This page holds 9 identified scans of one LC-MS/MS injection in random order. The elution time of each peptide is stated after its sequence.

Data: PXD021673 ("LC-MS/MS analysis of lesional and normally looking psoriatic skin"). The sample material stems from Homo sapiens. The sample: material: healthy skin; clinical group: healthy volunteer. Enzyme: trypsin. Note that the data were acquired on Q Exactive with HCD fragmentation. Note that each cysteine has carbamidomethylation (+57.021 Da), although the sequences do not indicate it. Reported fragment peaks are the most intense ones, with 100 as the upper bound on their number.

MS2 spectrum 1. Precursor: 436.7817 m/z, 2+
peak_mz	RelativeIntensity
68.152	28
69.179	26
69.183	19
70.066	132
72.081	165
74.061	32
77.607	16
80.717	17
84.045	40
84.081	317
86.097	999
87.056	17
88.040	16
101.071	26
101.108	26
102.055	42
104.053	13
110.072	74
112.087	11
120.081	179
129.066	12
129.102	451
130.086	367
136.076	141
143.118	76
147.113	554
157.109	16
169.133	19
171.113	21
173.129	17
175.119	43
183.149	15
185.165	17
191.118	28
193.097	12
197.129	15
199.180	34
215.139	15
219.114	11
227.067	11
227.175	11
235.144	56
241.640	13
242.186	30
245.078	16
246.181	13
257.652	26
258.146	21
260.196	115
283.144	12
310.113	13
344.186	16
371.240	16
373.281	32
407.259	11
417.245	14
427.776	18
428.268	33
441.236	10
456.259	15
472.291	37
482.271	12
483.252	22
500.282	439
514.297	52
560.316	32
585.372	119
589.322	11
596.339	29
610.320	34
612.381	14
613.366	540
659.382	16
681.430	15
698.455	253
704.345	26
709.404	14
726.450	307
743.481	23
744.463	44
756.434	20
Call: RLTELLK (prob. 85%)
Fragment assignments: 74.061 immonium T; 84.045 immonium E-H2O; 84.081 immonium K-NH3; 86.097 immonium L/I; 101.108 immonium K; 102.055 immonium E; 112.087 immonium R-NH3; 129.102 y(1)-H2O; 130.086 y(1)-NH3; 147.113 y(1); 197.129 int(LT-H2O); 199.180 int(LL-CO); 215.139 int(LT); 227.175 int(LL); 241.640 b(4)-H2O^2; 242.186 y(2)-H2O; 260.196 y(2); 371.240 b(3); 373.281 y(3); 427.776 precursor-H2O^2; 428.268 precursor-NH3^2; 472.291 a(4); 482.271 b(4)-H2O; 483.252 b(4)-NH3; 500.282 b(4); 585.372 a(5); 596.339 b(5)-NH3; 613.366 b(5); 698.455 a(6); 726.450 b(6)
Retention time: 38.1 min

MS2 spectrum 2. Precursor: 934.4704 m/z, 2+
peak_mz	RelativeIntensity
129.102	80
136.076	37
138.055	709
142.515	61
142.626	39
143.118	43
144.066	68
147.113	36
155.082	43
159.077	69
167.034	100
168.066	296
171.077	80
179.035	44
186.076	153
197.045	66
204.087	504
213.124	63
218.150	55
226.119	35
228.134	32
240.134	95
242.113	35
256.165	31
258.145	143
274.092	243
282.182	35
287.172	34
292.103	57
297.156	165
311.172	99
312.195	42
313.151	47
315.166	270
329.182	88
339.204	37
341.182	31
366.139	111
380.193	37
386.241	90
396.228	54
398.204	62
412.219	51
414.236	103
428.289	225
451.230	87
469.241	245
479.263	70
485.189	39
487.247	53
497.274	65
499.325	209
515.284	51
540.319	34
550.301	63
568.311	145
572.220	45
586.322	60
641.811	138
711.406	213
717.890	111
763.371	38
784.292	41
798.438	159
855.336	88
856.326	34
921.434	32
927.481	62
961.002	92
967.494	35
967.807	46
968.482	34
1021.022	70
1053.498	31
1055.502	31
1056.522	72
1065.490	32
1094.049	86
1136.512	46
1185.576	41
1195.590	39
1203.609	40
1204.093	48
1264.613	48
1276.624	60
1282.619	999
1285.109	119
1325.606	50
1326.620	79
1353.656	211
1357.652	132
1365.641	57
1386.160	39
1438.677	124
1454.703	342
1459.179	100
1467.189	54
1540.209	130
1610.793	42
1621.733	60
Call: SAVGVTAPEEESPDAPLAK (prob. 99%)
Fragment assignments: 129.102 y(1)-H2O; 147.113 y(1); 159.077 b(2); 218.150 y(2); 228.134 int(AVG); 240.134 b(3)-H2O; 256.165 int(VGV); 258.145 b(3); 282.182 int(APL); 287.172 a(4); 297.156 b(4)-H2O; 315.166 b(4); 329.182 int(GVTA); 386.241 a(5); 396.228 b(5)-H2O; 414.236 b(5); 428.289 y(4); 485.189 int(PEEE); 497.274 b(6)-H2O; 499.325 y(5); 515.284 b(6); 568.311 b(7)-H2O; 572.220 int(PEEES); 586.322 b(7); 641.811 y(12)^2; 711.406 y(7); 798.438 y(8); 927.481 y(9); 1056.522 y(10); 1185.576 y(11); 1264.613 y(12)-H2O; 1282.619 y(12); 1353.656 y(13); 1454.703 y(14); 1610.793 y(16)
Retention time: 44.3 min

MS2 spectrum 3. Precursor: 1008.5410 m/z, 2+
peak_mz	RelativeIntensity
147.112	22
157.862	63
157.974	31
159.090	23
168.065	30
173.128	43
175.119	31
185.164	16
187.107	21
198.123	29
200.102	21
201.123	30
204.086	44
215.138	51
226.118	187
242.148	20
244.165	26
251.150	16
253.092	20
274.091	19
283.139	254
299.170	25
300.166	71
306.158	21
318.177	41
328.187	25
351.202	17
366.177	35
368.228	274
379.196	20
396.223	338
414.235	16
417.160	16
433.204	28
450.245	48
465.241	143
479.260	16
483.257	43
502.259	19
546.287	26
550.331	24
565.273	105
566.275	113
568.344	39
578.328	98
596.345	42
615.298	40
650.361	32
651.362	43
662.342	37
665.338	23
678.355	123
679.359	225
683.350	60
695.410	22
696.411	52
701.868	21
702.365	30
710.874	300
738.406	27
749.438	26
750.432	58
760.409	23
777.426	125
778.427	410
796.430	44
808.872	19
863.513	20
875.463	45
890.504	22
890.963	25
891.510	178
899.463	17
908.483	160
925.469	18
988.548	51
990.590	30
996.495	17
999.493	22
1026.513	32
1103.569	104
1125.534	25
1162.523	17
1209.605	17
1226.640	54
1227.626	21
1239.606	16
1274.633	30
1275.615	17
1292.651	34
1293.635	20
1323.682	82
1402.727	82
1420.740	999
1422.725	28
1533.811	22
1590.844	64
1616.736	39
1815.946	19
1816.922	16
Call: SIPQGLPPSLTELHLDGNK (prob. 99%)
Fragment assignments: 147.112 y(1); 173.128 a(2); 198.123 int(PQ-CO); 201.123 b(2); 215.138 int(LT); 226.118 int(PQ); 251.150 int(LH); 283.139 int(PQG); 299.170 int(QGL); 300.166 y(3)-H2O; 318.177 y(3); 366.177 int(HLD); 396.223 int(IPQG); 433.204 y(4); 465.241 b(5)-H2O; 479.260 int(LHLD); 483.257 b(5); 546.287 y(5); 568.344 a(6); 578.328 b(6)-H2O; 596.345 b(6); 662.342 y(12)^2; 665.338 y(6)-H2O; 683.350 y(6); 701.868 y(13)-H2O^2; 702.365 y(13)-NH3^2; 710.874 y(13)^2; 778.427 y(7)-H2O; 796.430 y(7); 899.463 y(17)-H2O^2; 908.483 y(17)^2; 925.469 y(8); 1026.513 y(9); 1209.605 y(11)-NH3; 1226.640 y(11); 1323.682 y(12); 1402.727 y(13)-H2O; 1420.740 y(13); 1533.811 y(14); 1590.844 y(15); 1815.946 y(17)
Retention time: 59.0 min

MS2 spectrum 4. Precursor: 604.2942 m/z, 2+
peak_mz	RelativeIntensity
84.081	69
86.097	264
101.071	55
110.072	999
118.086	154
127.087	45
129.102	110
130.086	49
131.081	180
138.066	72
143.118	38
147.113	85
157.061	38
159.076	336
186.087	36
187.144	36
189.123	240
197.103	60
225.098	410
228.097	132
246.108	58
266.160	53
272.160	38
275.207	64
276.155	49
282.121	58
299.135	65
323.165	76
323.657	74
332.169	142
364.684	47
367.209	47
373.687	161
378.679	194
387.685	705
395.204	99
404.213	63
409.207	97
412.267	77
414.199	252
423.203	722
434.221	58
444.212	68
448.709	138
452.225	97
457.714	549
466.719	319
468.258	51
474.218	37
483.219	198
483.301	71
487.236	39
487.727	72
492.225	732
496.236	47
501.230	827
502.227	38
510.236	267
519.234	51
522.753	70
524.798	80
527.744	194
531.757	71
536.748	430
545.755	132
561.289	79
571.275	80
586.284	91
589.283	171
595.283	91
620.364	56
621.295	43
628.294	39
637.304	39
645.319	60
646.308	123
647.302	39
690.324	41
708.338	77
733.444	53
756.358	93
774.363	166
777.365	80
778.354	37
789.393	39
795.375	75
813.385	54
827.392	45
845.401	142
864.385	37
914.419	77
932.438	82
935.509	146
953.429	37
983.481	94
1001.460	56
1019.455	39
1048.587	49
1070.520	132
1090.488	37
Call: HSGIGHGQASSAV (prob. 99%)
Fragment assignments: 86.097 immonium L/I; 101.071 immonium Q; 110.072 immonium H; 118.086 y(1); 131.081 int(AS-CO); 159.076 int(AS); 186.087 int(GQ); 189.123 y(2); 197.103 a(2); 225.098 b(2); 228.097 int(ASS-H2O); 246.108 int(ASS); 276.155 y(3); 282.121 b(3); 323.657 b(7)^2; 367.209 a(4); 387.685 b(8)^2; 395.204 b(4); 414.199 b(9)-H2O^2; 423.203 b(9)^2; 434.221 y(5); 452.225 b(5); 457.714 b(10)-H2O^2; 466.719 b(10)^2; 501.230 b(11)-H2O^2; 510.236 b(11)^2; 536.748 b(12)-H2O^2; 545.755 b(12)^2; 561.289 a(6); 571.275 b(6)-H2O; 589.283 b(6); 595.283 precursor-H2O^2; 628.294 b(7)-H2O; 646.308 b(7); 756.358 y(8); 774.363 b(8); 795.375 y(9)-H2O; 813.385 y(9); 827.392 b(9)-H2O; 845.401 b(9); 914.419 b(10)-H2O; 932.438 b(10); 983.481 y(11); 1001.460 b(11)-H2O; 1019.455 b(11); 1070.520 y(12)
Retention time: 22.6 min

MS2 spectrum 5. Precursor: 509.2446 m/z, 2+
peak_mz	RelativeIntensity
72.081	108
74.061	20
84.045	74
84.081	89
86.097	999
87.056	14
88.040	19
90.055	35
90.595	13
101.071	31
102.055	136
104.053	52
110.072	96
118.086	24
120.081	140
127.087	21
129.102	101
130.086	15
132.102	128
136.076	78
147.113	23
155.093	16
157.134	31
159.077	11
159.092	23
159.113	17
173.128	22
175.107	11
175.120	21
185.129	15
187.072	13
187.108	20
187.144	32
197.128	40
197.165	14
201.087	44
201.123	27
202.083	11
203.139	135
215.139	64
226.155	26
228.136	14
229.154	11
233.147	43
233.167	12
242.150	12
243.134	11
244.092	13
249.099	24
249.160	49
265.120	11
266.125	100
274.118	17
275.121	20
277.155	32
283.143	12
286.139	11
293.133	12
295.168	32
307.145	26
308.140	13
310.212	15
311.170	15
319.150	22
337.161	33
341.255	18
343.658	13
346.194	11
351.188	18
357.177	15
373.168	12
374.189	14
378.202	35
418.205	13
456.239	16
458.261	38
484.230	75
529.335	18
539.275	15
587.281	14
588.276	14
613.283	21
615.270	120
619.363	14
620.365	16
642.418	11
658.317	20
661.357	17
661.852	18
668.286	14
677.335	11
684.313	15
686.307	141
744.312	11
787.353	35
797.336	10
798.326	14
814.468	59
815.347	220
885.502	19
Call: HQAFMAELA (prob. 99%)
Fragment assignments: 84.045 immonium E-H2O; 86.097 immonium L/I; 90.055 y(1); 101.071 immonium Q; 102.055 immonium E; 104.053 immonium M; 110.072 immonium H; 120.081 immonium F; 185.129 y(2)-H2O; 201.087 int(AE); 203.139 y(2); 215.139 int(EL-CO); 243.134 int(EL); 249.099 b(2)-NH3; 266.125 b(2); 308.140 b(5)^2; 319.150 b(3)-H2O; 337.161 b(3); 343.658 b(6)^2; 456.239 a(4); 484.230 b(4); 615.270 b(5); 658.317 a(6); 686.307 b(6); 787.353 a(7); 797.336 b(7)-H2O; 798.326 b(7)-NH3; 815.347 b(7)
Retention time: 53.1 min

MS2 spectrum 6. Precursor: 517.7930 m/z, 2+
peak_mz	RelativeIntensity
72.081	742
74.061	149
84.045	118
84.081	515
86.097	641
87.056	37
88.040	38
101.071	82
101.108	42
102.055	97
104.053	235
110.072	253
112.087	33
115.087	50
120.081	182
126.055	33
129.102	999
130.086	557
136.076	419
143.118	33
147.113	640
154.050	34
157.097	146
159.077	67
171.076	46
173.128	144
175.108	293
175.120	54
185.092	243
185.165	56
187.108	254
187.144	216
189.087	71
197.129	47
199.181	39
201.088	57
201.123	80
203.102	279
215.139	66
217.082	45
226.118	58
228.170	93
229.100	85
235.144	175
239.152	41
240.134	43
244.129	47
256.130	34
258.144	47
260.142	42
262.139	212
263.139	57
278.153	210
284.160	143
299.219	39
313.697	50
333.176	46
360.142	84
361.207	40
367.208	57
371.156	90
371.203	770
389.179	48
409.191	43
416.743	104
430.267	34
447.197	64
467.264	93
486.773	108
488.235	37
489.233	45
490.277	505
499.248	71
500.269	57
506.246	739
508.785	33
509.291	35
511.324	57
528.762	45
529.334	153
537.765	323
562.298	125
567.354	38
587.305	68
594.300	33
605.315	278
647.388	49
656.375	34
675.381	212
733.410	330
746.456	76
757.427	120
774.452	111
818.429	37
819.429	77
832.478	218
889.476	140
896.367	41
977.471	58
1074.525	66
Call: TTVKVPMMK (prob. 99%)
Fragment assignments: 72.081 immonium V; 74.061 a(1); 84.081 immonium K-NH3; 101.108 immonium K; 104.053 immonium M; 129.102 y(1)-H2O; 130.086 y(1)-NH3; 147.113 y(1); 175.108 a(2); 185.092 b(2)-H2O; 203.102 b(2); 260.142 y(2)-H2O; 278.153 y(2); 284.160 b(3)-H2O; 313.697 b(6)^2; 360.142 int(PMM); 367.208 y(6)^2; 409.191 y(3); 416.743 y(7)^2; 430.267 b(4); 467.264 y(8)^2; 488.235 y(4)-H2O; 506.246 y(4); 508.785 precursor-H2O^2; 509.291 precursor-H2O^2 M+1; 511.324 b(5)-H2O; 529.334 b(5); 605.315 y(5); 733.410 y(6); 757.427 b(7); 832.478 y(7)
Retention time: 38.8 min

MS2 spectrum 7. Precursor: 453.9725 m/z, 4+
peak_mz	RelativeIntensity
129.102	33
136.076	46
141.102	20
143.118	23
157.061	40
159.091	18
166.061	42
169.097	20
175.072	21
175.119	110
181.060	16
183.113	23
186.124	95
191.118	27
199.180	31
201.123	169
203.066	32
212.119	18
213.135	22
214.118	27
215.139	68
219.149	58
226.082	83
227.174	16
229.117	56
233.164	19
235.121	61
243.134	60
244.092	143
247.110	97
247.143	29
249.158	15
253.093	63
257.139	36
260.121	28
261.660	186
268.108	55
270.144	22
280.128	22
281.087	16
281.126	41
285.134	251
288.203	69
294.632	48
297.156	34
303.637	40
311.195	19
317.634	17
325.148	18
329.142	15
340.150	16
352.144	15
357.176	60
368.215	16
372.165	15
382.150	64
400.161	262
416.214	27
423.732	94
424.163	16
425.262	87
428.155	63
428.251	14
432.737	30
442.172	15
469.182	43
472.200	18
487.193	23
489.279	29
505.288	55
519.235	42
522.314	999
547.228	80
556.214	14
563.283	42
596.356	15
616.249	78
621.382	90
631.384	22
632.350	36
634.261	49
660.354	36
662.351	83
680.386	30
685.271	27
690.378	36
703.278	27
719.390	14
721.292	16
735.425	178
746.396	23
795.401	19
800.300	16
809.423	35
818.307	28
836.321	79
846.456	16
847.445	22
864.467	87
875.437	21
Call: FHDFSSDLENVPHLR (prob. 99%)
Fragment assignments: 157.061 int(SS-H2O); 175.072 int(SS); 175.119 y(1); 186.124 int(NV-CO); 201.123 int(DL-CO); 203.066 int(SD); 213.135 y(3)^2; 214.118 int(NV); 215.139 int(LE-CO); 226.082 int(EN-H2O); 229.117 int(DL); 243.134 int(LE); 244.092 int(EN); 253.093 int(HD); 257.139 a(2); 261.660 y(4)^2; 285.134 b(2); 288.203 y(2); 311.195 y(5)^2; 317.634 b(5)^2; 352.144 b(6)-H2O^2; 357.176 int(LEN); 368.215 y(6)^2; 372.165 a(3); 382.150 b(3)-H2O; 400.161 b(3); 423.732 y(7)-H2O^2; 425.262 y(3); 432.737 y(7)^2; 472.200 int(DLEN); 487.193 int(HDFS); 489.279 y(8)^2; 505.288 y(4)-NH3; 519.235 a(4); 522.314 y(4); 547.228 b(4); 616.249 b(5)-H2O; 621.382 y(5); 634.261 b(5); 703.278 b(6)-H2O; 721.292 b(6); 735.425 y(6); 818.307 b(7)-H2O; 836.321 b(7); 846.456 y(7)-H2O; 847.445 y(7)-NH3; 864.467 y(7)
Retention time: 54.0 min

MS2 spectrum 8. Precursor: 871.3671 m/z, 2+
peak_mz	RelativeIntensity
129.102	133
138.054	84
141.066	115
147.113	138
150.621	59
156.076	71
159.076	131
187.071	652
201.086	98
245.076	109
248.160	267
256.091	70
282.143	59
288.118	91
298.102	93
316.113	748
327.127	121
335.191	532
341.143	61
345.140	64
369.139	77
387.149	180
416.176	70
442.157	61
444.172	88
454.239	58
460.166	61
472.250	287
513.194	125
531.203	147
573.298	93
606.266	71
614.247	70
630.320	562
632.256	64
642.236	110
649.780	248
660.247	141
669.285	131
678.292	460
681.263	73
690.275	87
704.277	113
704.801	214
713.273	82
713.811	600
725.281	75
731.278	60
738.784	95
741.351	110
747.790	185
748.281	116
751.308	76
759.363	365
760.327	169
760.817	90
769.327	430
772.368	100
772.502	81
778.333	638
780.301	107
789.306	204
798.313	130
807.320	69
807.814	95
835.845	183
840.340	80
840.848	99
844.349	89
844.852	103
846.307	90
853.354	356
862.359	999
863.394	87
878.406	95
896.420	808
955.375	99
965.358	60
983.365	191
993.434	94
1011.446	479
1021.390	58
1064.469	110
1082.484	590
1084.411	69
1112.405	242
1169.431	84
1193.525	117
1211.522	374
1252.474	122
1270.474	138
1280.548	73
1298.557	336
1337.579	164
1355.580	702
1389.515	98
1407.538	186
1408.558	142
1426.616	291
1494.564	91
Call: ADEAGSEADHEGTHSTK (prob. 99%)
Fragment assignments: 129.102 y(1)-H2O; 147.113 y(1); 159.076 a(2); 187.071 b(2); 201.086 int(EA); 245.076 int(DE); 248.160 y(2); 288.118 a(3); 298.102 b(3)-H2O; 316.113 b(3); 335.191 y(3); 345.140 int(EAGS); 369.139 b(4)-H2O; 387.149 b(4); 416.176 a(5); 444.172 b(5); 454.239 y(4)-H2O; 472.250 y(4); 513.194 b(6)-H2O; 531.203 b(6); 573.298 y(5); 606.266 y(11)^2; 630.320 y(6); 642.236 b(7)-H2O; 649.780 y(12)^2; 660.247 b(7); 669.285 y(13)-H2O^2; 678.292 y(13)^2; 704.277 b(14)^2; 704.801 y(14)-H2O^2; 713.273 b(8)-H2O; 713.811 y(14)^2; 731.278 b(8); 738.784 b(15)-H2O^2; 741.351 y(7)-H2O; 747.790 b(15)^2; 759.363 y(7); 769.327 y(15)-H2O^2; 778.333 y(15)^2; 789.306 b(16)-H2O^2; 798.313 b(16)^2; 835.845 y(16)^2; 846.307 b(9); 862.359 precursor-H2O^2; 878.406 y(8)-H2O; 896.420 y(8); 955.375 a(10); 965.358 b(10)-H2O; 983.365 b(10); 993.434 y(9)-H2O; 1011.446 y(9); 1064.469 y(10)-H2O; 1082.484 y(10); 1084.411 a(11); 1112.405 b(11); 1169.431 b(12); 1193.525 y(11)-H2O; 1211.522 y(11); 1252.474 b(13)-H2O; 1270.474 b(13); 1280.548 y(12)-H2O; 1298.557 y(12); 1337.579 y(13)-H2O; 1355.580 y(13); 1389.515 b(14)-H2O; 1407.538 b(14); 1426.616 y(14); 1494.564 b(15)
Retention time: 18.2 min

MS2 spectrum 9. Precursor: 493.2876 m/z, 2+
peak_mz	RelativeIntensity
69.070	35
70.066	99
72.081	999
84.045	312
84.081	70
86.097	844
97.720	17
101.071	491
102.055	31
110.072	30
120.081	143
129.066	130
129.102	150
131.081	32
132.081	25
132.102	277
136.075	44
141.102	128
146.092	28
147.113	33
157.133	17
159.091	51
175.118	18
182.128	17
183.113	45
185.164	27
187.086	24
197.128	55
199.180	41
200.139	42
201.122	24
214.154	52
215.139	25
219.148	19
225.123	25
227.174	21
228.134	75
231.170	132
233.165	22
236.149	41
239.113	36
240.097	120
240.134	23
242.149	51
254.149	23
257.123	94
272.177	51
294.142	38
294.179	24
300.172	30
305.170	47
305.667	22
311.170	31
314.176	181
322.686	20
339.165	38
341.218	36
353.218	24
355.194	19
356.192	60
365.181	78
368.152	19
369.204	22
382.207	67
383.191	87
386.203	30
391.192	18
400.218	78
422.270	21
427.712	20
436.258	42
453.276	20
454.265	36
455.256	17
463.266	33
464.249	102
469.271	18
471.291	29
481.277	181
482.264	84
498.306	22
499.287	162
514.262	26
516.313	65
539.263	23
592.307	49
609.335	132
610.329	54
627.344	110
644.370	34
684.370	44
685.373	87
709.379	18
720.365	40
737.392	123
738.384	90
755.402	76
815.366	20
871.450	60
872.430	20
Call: QLGTVQQVI (prob. 99%)
Fragment assignments: 72.081 immonium V; 84.045 immonium Q-NH3; 86.097 immonium L/I; 101.071 a(1); 132.102 y(1); 183.113 int(TV-H2O); 200.139 int(VQ-CO); 201.122 int(TV); 214.154 a(2); 225.123 b(2)-NH3; 228.134 int(VQ); 231.170 y(2); 242.149 b(2); 257.123 int(QQ); 341.218 y(3)-H2O; 356.192 int(VQQ); 382.207 b(4)-H2O; 383.191 b(4)-NH3; 386.203 int(GTVQ); 400.218 b(4); 471.291 a(5); 481.277 b(5)-H2O; 482.264 b(5)-NH3; 499.287 b(5); 609.335 b(6)-H2O; 627.344 b(6); 737.392 b(7)-H2O; 755.402 b(7)
Retention time: 55.4 min